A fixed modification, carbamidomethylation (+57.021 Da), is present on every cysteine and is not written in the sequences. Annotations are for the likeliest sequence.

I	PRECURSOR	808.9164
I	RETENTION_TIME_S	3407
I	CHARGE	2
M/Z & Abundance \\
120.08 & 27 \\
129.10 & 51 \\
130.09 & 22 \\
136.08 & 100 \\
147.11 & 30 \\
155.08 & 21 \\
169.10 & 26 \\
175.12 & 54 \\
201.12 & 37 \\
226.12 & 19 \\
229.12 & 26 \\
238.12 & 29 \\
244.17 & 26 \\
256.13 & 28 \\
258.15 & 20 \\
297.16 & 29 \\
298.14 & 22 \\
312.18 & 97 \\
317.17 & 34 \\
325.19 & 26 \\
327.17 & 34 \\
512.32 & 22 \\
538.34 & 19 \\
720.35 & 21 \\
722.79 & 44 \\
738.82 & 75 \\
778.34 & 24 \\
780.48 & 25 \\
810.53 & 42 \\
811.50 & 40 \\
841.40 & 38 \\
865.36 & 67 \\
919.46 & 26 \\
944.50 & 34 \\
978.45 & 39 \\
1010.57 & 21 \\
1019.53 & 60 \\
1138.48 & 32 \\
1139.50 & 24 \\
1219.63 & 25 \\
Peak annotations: 147.11 y_1, 1019.53 y_9, 1219.63 y_11, 169.10 b_2, 256.13 b_3, 327.17 b_4, 129.10 y_1-H2O, 130.09 y_1-NH3, 238.12 b_3-H2O
Candidate: APSAATVGSICDLNLK
Confidence in the match: probable, 90%
Elemental formula: C68H117N19O24S
Monoisotopic mass: 1615.8240 Da
Precursor error: -3.5 ppm
Explained intensity: 21%
Cleavages seen: 6 of 15

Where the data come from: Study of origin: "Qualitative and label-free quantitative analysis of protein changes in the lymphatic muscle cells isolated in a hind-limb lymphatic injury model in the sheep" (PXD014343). organism=Ovis aries. Experimental condition: material: primary lymphatic muscle cells (cultured); medium: DMEM high glucose with 10% fetal bovine serum; pooling: cells pooled from three sheep by leg of origin. Proteins were subjected to digestion with trypsin. The mass spectrometer used for acquisition was Q Exactive.